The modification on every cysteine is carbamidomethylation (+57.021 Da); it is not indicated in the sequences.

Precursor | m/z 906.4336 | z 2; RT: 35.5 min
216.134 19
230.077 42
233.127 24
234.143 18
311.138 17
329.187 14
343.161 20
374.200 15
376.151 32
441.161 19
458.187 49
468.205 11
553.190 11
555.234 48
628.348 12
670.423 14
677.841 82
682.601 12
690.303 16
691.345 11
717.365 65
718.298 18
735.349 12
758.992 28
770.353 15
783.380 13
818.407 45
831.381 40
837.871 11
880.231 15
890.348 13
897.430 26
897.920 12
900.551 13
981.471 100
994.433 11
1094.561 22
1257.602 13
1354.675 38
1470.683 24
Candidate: DNIDPYIYTPFGSGPR - very high
Modifications: none
Monoisotopic mass: 1810.8526 Da
Explained intensity: 69%
Bond coverage: 9 of 15
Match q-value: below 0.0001
Residues whose order the peaks leave open: D1-N2, P10-S13, G14-R16
Fragment assignments: 230.077 [b2+] | 329.187 [y3+] | 343.161 [b3+] | 441.161 [b4-NH3+] | 458.187 [b4+] | 555.234 [b5+] | 677.841 [y12++] | 690.303 [a6+] | 717.365 [y7+] | 718.298 [b6+] | 735.349 [y13++] | 783.380 [y14-NH3++] | 818.407 [y8+] | 831.381 [b7+] | 897.430 [p-H2O++] | 897.920 [p-NH3++] | 981.471 [y9+] | 994.433 [b8+] | 1094.561 [y10+] | 1257.602 [y11+] | 1354.675 [y12+]

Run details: The sample was prepared from Homo sapiens. Recorded for this sample: strain: HepaRG; material: differentiated HepaRG cells. The proteins had been digested by trypsin. Instrument used: 6550 iFunnel Q-TOF LC/MS.